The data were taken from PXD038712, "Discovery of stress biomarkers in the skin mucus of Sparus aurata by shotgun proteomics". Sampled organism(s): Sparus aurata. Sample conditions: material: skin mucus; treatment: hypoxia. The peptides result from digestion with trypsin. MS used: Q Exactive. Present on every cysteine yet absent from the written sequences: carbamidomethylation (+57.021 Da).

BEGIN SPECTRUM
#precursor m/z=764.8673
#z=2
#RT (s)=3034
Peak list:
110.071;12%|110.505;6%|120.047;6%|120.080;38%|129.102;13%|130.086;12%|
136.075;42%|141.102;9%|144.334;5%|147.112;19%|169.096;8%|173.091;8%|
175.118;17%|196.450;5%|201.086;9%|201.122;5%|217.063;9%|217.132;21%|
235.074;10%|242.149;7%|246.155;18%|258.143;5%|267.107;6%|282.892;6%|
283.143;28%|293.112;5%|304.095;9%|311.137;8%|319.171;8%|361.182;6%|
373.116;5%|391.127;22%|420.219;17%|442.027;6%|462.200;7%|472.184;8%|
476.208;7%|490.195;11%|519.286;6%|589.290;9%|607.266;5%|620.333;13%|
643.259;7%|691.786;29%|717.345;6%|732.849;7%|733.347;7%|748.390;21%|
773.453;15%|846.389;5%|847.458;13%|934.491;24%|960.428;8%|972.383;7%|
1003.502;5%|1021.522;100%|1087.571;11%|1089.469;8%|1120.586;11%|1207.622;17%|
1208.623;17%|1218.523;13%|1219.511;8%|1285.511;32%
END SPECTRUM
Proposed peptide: SSM(ox)SVSSVQTVTGSR, probability 0.99
Mods: oxidation on M3; Elemental formula: C59H105N19O26S; Error: +0.1 ppm; Share of listed intensity explained: 37%; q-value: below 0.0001; Protein match: Keratin 97 (LOC115578798, A0A671TRP5); Residues: 7-21; Order not fixed by the main ion series: S1-M3, G13-S14
Annotated peaks:
m/z 175.12: y1
m/z 319.17: y3
m/z 420.22: y4
m/z 519.29: y5
m/z 620.33: y6
m/z 748.39: y7
m/z 847.46: y8
m/z 934.49: y9
m/z 1021.52: y10
m/z 1120.59: y11
m/z 1207.62: y12
m/z 304.10: b3-H2O
m/z 391.13: b4-H2O
m/z 490.20: b5-H2O
m/z 258.14: int VTG
m/z 1208.62: y12 isotope
Likely interfering peptide: FYEENEQLDDAR/2 at m/z 764.83, with y2 246.16, b2 311.14, y3 361.18, y4 476.21, y5 589.29, y6 717.35, y7 846.39, y8 960.43, y9 1089.47, y10 1218.52